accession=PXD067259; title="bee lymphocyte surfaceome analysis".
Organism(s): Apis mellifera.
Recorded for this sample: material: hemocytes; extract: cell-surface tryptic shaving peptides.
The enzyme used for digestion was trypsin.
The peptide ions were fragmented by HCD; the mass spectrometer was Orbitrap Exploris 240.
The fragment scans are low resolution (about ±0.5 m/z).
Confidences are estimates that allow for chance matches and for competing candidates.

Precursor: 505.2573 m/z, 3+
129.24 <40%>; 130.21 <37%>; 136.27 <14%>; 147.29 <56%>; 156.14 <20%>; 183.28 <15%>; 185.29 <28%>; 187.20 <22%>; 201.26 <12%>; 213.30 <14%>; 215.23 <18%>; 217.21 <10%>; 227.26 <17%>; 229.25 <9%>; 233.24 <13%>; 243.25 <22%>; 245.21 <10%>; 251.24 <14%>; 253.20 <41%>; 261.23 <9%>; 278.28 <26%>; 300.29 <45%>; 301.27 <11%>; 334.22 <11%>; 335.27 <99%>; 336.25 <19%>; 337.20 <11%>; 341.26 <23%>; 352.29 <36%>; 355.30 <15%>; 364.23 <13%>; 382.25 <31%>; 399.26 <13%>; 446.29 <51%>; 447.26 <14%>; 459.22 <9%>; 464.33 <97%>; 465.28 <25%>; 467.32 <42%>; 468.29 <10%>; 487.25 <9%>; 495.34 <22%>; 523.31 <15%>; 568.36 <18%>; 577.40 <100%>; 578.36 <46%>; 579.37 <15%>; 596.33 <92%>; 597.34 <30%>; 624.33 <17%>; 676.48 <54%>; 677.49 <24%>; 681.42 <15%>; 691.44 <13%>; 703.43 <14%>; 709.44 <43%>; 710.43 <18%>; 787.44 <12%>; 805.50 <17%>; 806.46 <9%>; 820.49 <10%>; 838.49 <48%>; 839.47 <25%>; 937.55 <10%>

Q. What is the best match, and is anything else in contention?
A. TLHDELEVIEGMK [firm, 99%]

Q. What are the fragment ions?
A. 129.24 y1-H2O | 147.29 y1 | 187.20 a2 | 215.23 b2 | 261.23 y2-NH3 | 278.28 y2 | 334.22 b3-H2O | 335.27 y3 | 352.29 b3 | 355.30 b6 2+ | 446.29 y4-H2O | 464.33 y4 | 465.28 y4 iso1 | 467.32 b4 | 468.29 b4 iso1 | 568.36 a5 | 577.40 y5 | 578.36 y5 iso1 | 596.33 b5 | 597.34 b5 iso1 | 676.48 y6 | 677.49 y6 iso1 | 691.44 b6-H2O | 709.44 b6 | 710.43 b6 iso1 | 805.50 y7 | 806.46 y7 iso1 | 820.49 b7-H2O | 838.49 b7 | 839.47 b7 iso1 | 937.55 b8